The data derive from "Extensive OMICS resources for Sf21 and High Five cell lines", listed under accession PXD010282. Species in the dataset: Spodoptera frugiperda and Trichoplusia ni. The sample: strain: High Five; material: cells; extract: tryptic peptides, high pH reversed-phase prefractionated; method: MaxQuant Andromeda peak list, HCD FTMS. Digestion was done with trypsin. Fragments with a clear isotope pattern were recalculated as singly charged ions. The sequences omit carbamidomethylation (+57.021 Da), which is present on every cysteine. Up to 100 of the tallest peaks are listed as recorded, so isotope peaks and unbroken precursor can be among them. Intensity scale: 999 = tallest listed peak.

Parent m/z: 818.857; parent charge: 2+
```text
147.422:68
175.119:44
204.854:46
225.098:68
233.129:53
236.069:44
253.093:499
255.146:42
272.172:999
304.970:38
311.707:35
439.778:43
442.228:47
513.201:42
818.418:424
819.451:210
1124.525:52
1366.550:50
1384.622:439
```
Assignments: 175.119 y1, 272.172 y2, 1384.622 y11, 253.093 b2, 255.146 y2-NH3, 225.098 a2
Shortlist:
1. DHPYYDTIMNDPR [0.90]
Modified residues: none; Elemental formula: C71H101N19O24S; Theoretical neutral mass: 1635.6988 Da; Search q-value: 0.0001; Protein: Phosphoglycerate mutase (LOC113503204, A0A7E5WJC3); Residues: 130-142; Taxon: Trichoplusia ni; Measured neutral mass: 1635.699 Da; Order not fixed by the main ion series: D1-H2, P3-D11